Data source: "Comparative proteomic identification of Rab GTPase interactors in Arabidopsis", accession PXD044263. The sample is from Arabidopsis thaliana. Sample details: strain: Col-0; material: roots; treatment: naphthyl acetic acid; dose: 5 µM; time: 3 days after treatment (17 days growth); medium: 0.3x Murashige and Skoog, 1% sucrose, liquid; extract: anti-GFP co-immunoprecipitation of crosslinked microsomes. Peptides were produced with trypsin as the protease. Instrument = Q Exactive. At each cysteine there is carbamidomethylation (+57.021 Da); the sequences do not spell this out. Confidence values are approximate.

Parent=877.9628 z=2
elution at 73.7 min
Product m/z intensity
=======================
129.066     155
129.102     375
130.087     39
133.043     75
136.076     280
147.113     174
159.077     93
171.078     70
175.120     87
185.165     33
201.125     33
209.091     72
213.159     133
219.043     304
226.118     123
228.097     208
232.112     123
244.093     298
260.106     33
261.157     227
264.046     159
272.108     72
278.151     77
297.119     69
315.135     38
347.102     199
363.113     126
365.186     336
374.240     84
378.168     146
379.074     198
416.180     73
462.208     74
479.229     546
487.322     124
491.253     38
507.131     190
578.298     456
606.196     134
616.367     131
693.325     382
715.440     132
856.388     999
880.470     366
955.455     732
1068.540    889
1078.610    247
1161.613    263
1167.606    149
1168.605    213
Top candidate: GTSSTGSVSLYVELLNK
Confidence: 99%
Modifications: none
Molecular formula: C76H127N19O28
Calculated mass: 1753.9098 Da
Bond coverage: 8 of 16
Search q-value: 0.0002
Measured neutral mass: 1753.911 Da
Explained peaks:
y1-H2O: 129.102
immonium Y: 136.076
y9: 1078.610
y2: 261.157
b3-H2O: 228.097
y1: 147.113
y6: 715.440
y5: 616.367
y4: 487.322
b2: 159.077
y3: 374.240
b5-H2O: 416.180
y1-NH3: 130.087
b4-H2O: 315.135